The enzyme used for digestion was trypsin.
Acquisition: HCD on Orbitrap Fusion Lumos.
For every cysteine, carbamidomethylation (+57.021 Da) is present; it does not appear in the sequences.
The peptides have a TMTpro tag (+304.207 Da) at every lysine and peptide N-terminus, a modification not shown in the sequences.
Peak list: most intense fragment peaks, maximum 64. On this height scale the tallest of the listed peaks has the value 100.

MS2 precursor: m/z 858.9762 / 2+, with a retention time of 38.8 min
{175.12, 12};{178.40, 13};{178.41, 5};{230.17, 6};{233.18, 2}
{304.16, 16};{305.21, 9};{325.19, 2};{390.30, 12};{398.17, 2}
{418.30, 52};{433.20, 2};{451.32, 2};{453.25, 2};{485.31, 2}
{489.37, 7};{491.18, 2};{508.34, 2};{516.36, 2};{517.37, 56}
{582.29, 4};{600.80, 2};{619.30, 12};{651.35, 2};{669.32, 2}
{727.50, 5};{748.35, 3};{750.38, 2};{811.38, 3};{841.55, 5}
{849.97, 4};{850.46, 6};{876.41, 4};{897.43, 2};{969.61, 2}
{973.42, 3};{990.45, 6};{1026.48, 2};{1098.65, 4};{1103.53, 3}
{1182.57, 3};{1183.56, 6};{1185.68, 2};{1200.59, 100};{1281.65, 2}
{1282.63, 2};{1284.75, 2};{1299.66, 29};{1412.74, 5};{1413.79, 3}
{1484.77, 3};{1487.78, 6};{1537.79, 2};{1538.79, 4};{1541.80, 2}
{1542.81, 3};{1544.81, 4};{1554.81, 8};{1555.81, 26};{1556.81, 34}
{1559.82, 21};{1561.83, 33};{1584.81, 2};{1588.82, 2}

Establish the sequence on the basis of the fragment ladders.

Neutral precursor mass: 1715.938 Da, from m/z 858.9762 at charge 2+.

y series, C-terminal end first, starting from the mass of water plus a proton (19.018):
y1 175.12: +156.10 = R
y2 304.16: +129.04 = E
y3 433.20: +129.04 = E
y5 619.30: +186.10 = a gap that could be S + V
y6 748.35: +129.05 = E
y7 876.41: +128.06 = Q
y8 990.45: +114.04 = N
y9 1103.53: +113.08 = L/I
y10 1200.59: +97.06 = P
y11 1299.66: +99.07 = V
Delta (MH+ - last y): 417.29 = L/I with the terminal +304.21

The b ions, taken from the N-terminus, build up from a proton (1.007):
b1 418.30: +417.29 = L/I with the terminal +304.21
b2 517.37: +99.07 = V
b4 727.50: +210.13 = a gap that could be L/I + P
b5 841.55: +114.05 = N
b6 969.61: +128.06 = Q
b7 1098.65: +129.04 = E
b8 1185.68: +87.03 = S
b9 1284.75: +99.07 = V
b10 1413.79: +129.04 = E
From the last b ion to the whole peptide (MH+, less water): 285.14 = a gap that could be E + R, or V + W

With a calculated mass of 1715.938 Da, LVPLNQESVEER is the matched peptide. The mass differences alone cannot distinguish L from I.

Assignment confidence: very high, 99%
What each peak is: 1200.59 is y_10 | 517.37 is b_2 | 418.30 is b_1 | 1299.66 is y_11 | 304.16 is y_2 | 619.30 is y_5 | 390.30 is a_1 | 175.12 is y_1 | 305.21 is tag ion | 489.37 is a_2 | 990.45 is y_8 | 1183.56 is y_10-NH3 | 850.46 is prec-NH3++ | 727.50 is b_4 | 841.55 is b_5 | 582.29 is internal PLNQE | 849.97 is prec-H2O++ | 876.41 is y_7 | 1098.65 is b_7 | 1413.79 is b_10 | 1103.53 is y_9 | 748.35 is y_6 | 1182.57 is y_10-H2O | 973.42 is y_8-NH3 | 453.25 is internal PLNQ | 669.32 is internal PLNQES | 1185.68 is b_8 | 600.80 is y_10++ | 325.19 is internal PLN | 1284.75 is b_9 | 433.20 is y_3 | 1281.65 is y_11-H2O | 1282.63 is y_11-NH3 | 969.61 is b_6